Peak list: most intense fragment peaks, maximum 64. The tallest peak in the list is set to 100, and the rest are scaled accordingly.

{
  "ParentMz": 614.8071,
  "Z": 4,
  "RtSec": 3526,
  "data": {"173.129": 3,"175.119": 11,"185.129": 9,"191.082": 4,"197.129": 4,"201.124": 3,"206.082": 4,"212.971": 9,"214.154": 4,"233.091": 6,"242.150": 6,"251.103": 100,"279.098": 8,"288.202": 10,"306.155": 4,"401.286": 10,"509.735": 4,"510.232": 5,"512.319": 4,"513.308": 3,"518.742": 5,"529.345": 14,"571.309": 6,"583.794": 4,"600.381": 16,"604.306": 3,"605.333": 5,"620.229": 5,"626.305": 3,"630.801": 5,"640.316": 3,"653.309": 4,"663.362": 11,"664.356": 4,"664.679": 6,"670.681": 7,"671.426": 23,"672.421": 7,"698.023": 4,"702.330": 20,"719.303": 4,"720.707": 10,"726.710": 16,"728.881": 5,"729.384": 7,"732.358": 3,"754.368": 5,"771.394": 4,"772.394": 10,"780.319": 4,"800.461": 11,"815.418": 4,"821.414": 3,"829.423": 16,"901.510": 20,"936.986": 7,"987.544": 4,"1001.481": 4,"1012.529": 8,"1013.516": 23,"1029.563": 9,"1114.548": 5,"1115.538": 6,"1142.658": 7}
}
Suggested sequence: DYPAHTEEDKQIQTEAAQLLR
Est. probability: 99%
Modified residues: none
Intensity explained: 53%
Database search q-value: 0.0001
Taxon: Bos taurus
Measured neutral mass: 2455.199 Da
Order not fixed by the main ion series: D1-Y2, P3-A4, T6-Q11
Peaks accounted for: a_2 251.103 | y_6 671.426 | y_8 901.510 | y_5 600.381 | y_19+++ 726.710 | y_4 529.345 | y_7 800.461 | y_1 175.119 | y_3 401.286 | y_2 288.202 | y_9 1029.563 | y_9-NH3 1012.529 | b_2 279.098 | y_16++ 936.986 | y_17+++ 670.681 | y_10 1142.658 | int QI 242.150 | int QI-CO 214.154 | int PAH 306.155 | y_4-NH3 512.319

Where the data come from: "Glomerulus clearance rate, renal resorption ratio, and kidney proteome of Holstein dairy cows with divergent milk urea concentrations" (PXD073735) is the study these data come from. Sample origin: Bos taurus. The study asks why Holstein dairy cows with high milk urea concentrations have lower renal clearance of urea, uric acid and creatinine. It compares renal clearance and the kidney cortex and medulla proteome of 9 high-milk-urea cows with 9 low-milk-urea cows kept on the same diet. The digestion used trypsin. Recorded on Q Exactive HF.